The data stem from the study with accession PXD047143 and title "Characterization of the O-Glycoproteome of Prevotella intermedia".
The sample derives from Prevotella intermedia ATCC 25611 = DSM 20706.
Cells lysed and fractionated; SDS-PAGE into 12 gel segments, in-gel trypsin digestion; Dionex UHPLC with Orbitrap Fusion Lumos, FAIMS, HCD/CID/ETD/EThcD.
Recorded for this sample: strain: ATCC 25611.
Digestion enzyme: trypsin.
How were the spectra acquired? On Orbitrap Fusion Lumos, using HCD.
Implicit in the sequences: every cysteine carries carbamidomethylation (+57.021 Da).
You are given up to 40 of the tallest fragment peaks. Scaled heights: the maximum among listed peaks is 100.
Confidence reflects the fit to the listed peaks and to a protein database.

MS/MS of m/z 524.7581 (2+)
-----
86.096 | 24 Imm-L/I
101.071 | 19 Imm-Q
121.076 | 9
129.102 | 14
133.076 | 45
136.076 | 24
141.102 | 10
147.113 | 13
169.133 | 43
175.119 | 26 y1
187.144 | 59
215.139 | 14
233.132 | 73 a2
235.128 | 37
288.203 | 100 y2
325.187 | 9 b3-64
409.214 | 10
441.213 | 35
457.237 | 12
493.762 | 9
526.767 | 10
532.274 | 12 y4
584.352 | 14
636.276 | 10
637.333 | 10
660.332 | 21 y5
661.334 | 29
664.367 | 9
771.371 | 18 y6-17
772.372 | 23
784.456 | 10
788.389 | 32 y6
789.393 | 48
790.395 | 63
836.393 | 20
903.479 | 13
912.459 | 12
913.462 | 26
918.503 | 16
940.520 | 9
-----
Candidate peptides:
  M[Oxidation]IQQEDIR (high)
Modifications: oxidation on M1
Bonds covered: 5 of 7
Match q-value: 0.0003
Order taken from the database: M1-I2, E5-D6